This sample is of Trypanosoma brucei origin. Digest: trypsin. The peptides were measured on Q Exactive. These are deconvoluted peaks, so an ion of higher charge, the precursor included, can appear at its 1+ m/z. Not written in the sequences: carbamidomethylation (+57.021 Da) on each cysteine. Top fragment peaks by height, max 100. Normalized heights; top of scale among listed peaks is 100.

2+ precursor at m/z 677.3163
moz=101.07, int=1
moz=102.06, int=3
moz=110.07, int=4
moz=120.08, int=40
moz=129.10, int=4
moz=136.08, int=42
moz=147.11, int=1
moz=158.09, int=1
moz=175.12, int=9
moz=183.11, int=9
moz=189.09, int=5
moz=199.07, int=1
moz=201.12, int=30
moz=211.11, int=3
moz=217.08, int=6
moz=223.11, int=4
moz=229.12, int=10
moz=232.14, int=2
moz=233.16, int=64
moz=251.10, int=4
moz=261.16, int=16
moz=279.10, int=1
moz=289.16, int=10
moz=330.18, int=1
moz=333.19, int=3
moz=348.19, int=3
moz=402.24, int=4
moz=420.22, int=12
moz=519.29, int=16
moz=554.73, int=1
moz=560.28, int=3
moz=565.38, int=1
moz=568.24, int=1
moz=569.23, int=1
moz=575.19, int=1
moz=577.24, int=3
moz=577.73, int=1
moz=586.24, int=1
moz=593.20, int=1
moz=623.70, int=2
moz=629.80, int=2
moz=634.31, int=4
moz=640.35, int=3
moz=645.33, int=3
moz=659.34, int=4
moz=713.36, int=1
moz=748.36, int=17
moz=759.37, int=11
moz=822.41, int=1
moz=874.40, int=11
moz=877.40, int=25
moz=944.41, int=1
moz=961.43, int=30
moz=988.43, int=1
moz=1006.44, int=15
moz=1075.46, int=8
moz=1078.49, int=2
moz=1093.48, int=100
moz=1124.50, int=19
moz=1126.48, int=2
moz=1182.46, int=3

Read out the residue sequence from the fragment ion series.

Precursor at m/z 677.3163 and 2+, hence neutral mass 1352.618 Da.

y series read C-terminus first; origin at water plus a proton (19.018):
y1 175.12: +156.10 = R
y3 333.19: +158.07 = a gap (could be A + S, or G + T, in either order)
y4 420.22: +87.03 = S
y5 519.29: +99.07 = V
y6 634.31: +115.02 = D
y7 748.36: +114.05 = N
y8 877.40: +129.04 = E
y9 1006.44: +129.04 = E
y10 1093.48: +87.04 = S
Whole peptide (MH+) minus the last y ion: 260.15 = a gap (could be F + L/I, in either order)

b ions, from the N-terminus, starting at a proton (1.007):
b2 261.16: +260.15 = a gap (could be F + L/I, in either order)
b3 348.19: +87.03 = S

The steps fix (260.15 Da)SEENDVS(158.07 Da)R, where a mass stands for residues that they leave open.

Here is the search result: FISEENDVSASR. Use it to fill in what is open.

FI weighs 260.152, for the gap of 260.15.
AS weighs 158.069, for the gap of 158.07.
The peptide's calculated mass is 1352.621 Da.

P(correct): 0.99
Labelled peaks: 175.12 -> y1; 333.19 -> y3; 420.22 -> y4; 519.29 -> y5; 634.31 -> y6; 748.36 -> y7; 877.40 -> y8; 1006.44 -> y9; 1093.48 -> y10; 261.16 -> b2; 348.19 -> b3; 158.09 -> y1-NH3; 988.43 -> y9-H2O; 330.18 -> b3-H2O; 1075.46 -> b10-NH3; 233.16 -> a2; 183.11 -> internal IS-H2O; 189.09 -> internal SE-CO; 199.07 -> internal SE-H2O; 201.12 -> internal IS; 217.08 -> internal SE; 102.06 -> imm. E; 120.08 -> imm. F